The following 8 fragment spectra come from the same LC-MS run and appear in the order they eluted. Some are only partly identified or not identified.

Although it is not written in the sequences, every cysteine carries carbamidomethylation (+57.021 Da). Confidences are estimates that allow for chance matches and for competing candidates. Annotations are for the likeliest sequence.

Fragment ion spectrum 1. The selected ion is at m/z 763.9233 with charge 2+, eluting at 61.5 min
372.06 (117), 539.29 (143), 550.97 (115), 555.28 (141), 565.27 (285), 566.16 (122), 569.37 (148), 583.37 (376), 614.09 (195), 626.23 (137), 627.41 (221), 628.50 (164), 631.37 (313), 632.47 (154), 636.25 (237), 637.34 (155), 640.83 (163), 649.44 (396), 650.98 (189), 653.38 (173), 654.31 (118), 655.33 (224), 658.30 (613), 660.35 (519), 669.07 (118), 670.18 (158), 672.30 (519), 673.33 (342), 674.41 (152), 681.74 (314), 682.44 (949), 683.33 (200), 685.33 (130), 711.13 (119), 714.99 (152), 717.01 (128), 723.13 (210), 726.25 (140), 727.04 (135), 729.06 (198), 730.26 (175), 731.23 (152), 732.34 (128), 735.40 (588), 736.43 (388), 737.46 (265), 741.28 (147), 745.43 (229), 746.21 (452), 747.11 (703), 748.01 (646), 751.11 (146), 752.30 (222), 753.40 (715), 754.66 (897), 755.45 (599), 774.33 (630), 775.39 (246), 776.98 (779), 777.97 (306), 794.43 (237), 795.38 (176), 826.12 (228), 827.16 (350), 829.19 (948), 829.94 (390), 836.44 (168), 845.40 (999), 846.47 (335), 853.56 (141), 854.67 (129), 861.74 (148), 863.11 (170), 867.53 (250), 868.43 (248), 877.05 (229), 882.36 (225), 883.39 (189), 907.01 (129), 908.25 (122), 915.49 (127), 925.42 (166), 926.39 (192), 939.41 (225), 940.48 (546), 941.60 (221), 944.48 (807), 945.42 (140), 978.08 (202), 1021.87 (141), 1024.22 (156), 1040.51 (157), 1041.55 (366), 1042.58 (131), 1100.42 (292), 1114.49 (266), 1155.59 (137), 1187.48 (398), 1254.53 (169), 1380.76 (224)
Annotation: 555.28: a6 | 565.27: b6-H2O | 566.16: b6-H2O isotope | 583.37: b6 | 660.35: y6 | 672.30: y13 2+ | 682.44: b7 | 683.33: b7 isotope | 735.40: b8-H2O | 753.40: b8 | 754.66: prec-H2O 2+ | 774.33: y7 | 775.39: y7 isotope | 845.40: y8 | 846.47: y8 isotope | 867.53: b9 | 944.48: y9 | 945.42: y9 isotope | 1040.51: y10-NH3 | 1114.49: y11 | 1380.76: b14
Interpretation: ALDLGLVANPTESVK (prob. 99%)
Mods: none; Elemental formula: C67H115N17O23; Cleavage: one end was not made by the enzyme

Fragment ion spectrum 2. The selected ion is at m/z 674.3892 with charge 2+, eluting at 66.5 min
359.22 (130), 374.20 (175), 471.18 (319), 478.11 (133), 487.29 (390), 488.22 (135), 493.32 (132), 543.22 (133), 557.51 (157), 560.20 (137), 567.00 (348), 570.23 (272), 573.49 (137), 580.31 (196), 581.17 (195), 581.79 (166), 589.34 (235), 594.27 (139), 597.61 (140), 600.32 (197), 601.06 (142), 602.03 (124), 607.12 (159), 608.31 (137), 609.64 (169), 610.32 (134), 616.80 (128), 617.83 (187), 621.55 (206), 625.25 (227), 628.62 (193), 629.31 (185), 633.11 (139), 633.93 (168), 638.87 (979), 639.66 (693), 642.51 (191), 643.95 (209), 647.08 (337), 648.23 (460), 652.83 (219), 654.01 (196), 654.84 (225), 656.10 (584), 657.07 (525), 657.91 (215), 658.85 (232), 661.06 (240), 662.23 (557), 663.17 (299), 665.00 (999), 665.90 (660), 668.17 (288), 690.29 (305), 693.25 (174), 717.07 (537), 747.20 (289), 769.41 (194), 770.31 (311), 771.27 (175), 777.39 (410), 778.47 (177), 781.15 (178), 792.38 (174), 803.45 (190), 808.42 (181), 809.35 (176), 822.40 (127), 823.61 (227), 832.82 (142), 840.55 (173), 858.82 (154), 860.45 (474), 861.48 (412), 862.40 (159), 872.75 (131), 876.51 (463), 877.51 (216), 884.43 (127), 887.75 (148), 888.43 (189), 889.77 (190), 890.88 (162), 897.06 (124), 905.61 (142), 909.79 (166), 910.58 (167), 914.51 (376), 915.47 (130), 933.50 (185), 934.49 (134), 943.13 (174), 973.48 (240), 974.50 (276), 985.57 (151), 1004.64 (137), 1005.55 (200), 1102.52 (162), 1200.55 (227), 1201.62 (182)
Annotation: 374.20: y3 | 471.18: b5 | 487.29: y4 | 488.22: y4 isotope | 567.00: y10 2+ | 600.32: y5 | 665.00: prec-H2O 2+ | 860.45: b8 | 876.51: y7 | 877.51: y7 isotope | 933.50: y8 | 934.49: y8 isotope | 973.48: b9 | 1004.64: y9 | 1200.55: b11 | 1201.62: b11 isotope
Interpretation: DVQAGYLILQVK isolated at M+1 (prob. 90%)
Mods: none; Elemental formula: C62H103N15O18

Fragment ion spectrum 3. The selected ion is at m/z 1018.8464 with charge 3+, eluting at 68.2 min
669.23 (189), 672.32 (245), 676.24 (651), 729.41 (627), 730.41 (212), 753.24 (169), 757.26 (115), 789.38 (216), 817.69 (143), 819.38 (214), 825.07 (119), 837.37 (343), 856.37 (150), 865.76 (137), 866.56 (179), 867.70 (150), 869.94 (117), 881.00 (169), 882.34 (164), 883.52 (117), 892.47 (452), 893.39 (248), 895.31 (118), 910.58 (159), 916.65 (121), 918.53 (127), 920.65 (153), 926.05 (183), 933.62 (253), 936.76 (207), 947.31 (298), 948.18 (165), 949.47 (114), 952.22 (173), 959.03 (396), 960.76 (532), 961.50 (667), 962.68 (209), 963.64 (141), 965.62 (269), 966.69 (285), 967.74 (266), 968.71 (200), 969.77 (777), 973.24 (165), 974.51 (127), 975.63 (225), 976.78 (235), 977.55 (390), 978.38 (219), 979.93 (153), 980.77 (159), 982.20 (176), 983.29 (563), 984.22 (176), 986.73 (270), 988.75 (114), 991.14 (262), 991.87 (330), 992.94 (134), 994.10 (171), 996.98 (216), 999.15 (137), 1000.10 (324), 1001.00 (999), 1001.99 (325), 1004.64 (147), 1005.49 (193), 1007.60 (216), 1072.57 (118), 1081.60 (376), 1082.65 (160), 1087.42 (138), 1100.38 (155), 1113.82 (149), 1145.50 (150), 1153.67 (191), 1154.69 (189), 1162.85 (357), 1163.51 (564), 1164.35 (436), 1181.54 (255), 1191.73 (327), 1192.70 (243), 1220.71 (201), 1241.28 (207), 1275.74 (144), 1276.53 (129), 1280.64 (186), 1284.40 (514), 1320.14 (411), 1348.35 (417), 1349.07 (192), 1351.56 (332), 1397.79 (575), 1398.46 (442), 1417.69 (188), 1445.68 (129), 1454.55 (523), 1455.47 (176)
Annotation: 672.32: y7 | 729.41: y8 | 730.41: y8 isotope | 882.34: b16 2+ | 892.47: y9 | 893.39: y9 isotope | 975.63: b18 2+ | 977.55: b9 | 978.38: b9 isotope | 1005.49: y10 | 1081.60: b20 2+ | 1163.51: b21 2+ | 1191.73: b22 2+ | 1284.40: y24 2+ or b24 2+ | 1348.35: b26 2+ | 1397.79: b27 2+ | 1454.55: b28 2+
Interpretation: VAANMPQHQACLDVVEEGVLYGGQAGVLK isolated at M+1 (prob. 99%)
Mods: only the fixed ones; Elemental formula: C132H213N37O42S2

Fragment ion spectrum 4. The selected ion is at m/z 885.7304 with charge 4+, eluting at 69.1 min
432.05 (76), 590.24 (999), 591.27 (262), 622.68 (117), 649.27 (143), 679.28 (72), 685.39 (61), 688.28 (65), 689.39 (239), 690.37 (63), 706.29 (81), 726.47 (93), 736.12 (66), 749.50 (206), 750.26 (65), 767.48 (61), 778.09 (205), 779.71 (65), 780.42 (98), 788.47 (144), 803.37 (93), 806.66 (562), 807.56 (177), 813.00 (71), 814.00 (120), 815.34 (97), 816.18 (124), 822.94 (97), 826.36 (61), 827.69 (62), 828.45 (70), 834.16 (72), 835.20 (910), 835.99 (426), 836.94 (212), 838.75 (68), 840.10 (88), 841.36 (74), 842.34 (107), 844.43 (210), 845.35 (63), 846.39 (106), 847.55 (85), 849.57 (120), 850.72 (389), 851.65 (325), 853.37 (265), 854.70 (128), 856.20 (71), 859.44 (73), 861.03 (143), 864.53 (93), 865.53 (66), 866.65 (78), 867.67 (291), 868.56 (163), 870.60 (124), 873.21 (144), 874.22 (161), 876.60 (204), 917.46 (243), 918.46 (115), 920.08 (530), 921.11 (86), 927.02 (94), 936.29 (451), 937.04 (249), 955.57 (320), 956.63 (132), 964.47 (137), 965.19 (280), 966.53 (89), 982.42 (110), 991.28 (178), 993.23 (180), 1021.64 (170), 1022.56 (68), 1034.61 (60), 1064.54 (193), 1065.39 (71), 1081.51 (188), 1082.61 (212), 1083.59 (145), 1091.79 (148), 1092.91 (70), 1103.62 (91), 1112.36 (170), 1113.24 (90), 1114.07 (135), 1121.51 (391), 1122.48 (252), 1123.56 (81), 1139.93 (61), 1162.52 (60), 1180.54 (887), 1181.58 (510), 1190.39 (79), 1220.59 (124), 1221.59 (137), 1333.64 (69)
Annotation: 685.39: y16 2+ | 749.50: y18 2+ | 767.48: y8-H2O | 778.09: y19 2+ | 806.66: y20 2+ | 835.20: y21 2+ | 850.72: b8 or b17 2+ | 920.08: y23 2+ | 936.29: b19 2+ | 955.57: y24 2+ | 964.47: b20 2+ | 991.28: y25 2+ | 993.23: b21 2+ | 1021.64: b22 2+ | 1034.61: y26 2+ | 1081.51: y12-H2O | 1091.79: y27 2+ | 1121.51: b25 2+ | 1220.59: b28 2+
Interpretation: RLDIPSAPPIAILNSAAGLGGGGAAAAGAAGDKPAAAAEK isolated at M+1 (prob. 90%)
Mods: none; Elemental formula: C153H256N46O50

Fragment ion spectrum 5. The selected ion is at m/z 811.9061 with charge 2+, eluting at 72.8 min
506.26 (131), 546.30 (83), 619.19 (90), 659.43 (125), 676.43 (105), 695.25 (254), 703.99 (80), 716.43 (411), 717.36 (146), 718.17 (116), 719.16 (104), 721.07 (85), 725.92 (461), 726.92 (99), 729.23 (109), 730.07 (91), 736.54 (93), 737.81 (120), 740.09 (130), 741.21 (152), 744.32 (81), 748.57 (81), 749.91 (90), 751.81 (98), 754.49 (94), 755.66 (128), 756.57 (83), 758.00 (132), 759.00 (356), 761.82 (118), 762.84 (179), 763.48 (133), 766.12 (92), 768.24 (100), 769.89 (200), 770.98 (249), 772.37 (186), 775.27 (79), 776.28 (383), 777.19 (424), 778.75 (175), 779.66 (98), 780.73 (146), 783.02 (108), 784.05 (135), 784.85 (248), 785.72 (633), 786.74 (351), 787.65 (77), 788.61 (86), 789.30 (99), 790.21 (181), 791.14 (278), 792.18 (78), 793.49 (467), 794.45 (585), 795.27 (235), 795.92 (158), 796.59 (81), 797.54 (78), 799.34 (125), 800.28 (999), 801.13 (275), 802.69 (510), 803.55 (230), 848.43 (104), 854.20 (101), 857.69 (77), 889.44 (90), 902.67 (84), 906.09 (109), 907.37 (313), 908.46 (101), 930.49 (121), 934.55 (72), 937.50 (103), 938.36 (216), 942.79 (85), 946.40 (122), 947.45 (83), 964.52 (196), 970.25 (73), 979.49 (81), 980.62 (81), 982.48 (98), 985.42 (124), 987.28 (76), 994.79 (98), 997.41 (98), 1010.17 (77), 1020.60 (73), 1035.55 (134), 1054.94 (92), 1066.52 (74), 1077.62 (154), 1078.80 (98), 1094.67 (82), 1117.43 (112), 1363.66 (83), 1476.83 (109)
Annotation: 546.30: b5 | 659.43: y6 | 716.43: y7 | 717.36: y7 isotope | 725.92: y13 2+ | 776.28: b7-H2O | 794.45: b7 | 795.27: b7 isotope | 802.69: prec-H2O 2+ | 889.44: b8-H2O | 907.37: b8 | 908.46: b8 isotope | 930.49: y9 | 946.40: b9-H2O | 947.45: b9-H2O isotope | 964.52: b9 | 1077.62: y10 | 1078.80: y10 isotope | 1363.66: b13 | 1476.83: b14
Interpretation: GDPFEFTLGN[+0.9840]GQVIK (prob. 75%); else GDPFEFTLGNGQ[+0.9840]VIK (prob. 25%)
The fragments leave the site open.

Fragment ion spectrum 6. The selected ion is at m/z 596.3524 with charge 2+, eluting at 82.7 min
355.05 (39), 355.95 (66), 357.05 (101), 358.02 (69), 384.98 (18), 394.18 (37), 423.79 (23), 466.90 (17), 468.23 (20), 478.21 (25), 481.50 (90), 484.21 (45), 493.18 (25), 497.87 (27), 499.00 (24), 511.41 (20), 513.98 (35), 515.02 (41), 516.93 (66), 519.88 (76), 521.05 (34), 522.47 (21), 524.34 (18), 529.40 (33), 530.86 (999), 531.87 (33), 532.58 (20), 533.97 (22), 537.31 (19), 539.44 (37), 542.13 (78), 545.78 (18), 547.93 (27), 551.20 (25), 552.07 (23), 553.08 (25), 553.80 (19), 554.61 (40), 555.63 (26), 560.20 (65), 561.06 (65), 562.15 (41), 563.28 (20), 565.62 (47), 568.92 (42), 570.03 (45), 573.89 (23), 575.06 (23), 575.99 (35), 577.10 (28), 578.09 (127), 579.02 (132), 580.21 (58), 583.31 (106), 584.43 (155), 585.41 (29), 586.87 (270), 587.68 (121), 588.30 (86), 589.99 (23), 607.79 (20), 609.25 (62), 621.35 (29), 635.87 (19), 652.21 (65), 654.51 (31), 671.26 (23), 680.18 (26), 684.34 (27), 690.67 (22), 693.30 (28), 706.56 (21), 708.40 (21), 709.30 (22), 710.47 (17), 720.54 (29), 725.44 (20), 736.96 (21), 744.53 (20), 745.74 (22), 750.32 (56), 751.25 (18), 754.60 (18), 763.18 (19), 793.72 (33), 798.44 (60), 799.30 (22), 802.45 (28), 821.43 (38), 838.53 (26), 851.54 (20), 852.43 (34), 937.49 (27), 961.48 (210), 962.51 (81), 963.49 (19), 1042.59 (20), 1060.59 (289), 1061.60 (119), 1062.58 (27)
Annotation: 394.18: y3 | 484.21: b5 | 530.86: y10-H2O 2+ or b10 2+ | 583.31: b6 | 588.30: prec-NH3 2+ | 609.25: y5 | 684.34: b7 | 708.40: y6 | 798.44: b8 | 799.30: b8 isotope | 852.43: y8 | 961.48: b9 | 962.51: b9 isotope | 1042.59: b10-H2O | 1060.59: b10 | 1061.60: b10 isotope
Interpretation: ILLGSVTNYVL (prob. 99%)
Mods: none; Elemental formula: C56H94N12O16; Cleavage: one end was not made by the enzyme

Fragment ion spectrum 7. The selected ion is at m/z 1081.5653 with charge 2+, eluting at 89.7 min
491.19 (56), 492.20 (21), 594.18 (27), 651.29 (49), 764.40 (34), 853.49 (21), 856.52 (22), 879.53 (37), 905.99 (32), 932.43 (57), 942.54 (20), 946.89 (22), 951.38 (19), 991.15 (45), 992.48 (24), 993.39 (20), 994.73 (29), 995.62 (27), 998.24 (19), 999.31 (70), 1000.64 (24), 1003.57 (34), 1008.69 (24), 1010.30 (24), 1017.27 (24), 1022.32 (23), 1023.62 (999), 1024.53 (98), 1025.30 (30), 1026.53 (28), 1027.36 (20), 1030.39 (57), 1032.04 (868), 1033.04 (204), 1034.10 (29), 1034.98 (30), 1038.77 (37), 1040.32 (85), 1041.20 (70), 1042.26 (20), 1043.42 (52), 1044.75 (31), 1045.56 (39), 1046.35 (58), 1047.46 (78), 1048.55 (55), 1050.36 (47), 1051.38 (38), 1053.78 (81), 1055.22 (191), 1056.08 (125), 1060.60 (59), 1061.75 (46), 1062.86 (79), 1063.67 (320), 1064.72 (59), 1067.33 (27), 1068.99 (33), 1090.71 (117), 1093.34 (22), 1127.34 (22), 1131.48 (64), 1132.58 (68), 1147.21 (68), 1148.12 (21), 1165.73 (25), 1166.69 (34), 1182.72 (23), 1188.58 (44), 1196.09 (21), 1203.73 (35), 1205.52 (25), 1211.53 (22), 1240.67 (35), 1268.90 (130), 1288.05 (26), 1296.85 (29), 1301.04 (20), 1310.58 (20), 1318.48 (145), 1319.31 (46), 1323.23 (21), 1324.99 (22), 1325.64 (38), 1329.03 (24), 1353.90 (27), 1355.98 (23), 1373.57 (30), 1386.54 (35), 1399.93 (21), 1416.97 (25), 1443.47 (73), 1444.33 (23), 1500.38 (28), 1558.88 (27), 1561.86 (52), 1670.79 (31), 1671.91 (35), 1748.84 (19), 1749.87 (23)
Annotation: none made
Interpretation: not identified

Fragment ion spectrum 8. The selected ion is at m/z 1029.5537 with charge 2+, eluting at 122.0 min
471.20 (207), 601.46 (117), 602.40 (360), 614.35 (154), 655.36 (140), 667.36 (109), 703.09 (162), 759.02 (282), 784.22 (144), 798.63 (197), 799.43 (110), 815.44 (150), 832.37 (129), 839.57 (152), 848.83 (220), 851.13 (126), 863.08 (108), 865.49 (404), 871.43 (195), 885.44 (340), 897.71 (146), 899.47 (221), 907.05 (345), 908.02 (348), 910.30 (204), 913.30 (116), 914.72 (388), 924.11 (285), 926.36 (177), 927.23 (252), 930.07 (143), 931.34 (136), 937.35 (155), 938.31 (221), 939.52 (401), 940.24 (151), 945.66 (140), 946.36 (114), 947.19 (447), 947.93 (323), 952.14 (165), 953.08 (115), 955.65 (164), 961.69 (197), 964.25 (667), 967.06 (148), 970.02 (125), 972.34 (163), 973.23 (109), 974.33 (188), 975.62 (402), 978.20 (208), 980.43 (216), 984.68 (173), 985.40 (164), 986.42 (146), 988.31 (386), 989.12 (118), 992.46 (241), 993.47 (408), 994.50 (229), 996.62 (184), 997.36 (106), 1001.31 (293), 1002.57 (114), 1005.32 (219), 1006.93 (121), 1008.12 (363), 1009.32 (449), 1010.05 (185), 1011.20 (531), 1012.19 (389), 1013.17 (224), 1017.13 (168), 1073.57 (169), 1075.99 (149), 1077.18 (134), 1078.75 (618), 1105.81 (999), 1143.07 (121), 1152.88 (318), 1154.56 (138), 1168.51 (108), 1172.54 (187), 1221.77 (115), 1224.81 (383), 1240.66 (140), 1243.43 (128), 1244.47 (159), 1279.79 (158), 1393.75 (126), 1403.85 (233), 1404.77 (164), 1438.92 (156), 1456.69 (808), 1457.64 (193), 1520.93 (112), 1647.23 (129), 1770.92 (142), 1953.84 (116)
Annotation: 602.40: y5 | 655.36: b6 | 815.44: y7 | 972.34: b9 | 973.23: b9 isotope | 1154.56: b11-H2O | 1172.54: b11 | 1243.43: b12 | 1403.85: y13 | 1404.77: y13 isotope | 1456.69: b14 | 1457.64: b14 isotope
Interpretation: ELDALLSDDSLANVPFLIL (prob. 55%); else other (prob. 45%)

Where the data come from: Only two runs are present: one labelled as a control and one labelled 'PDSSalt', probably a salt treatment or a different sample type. Proteolytic enzyme: trypsin. Fragmentation = CID. MS2 resolution: low (0.5 m/z tolerance).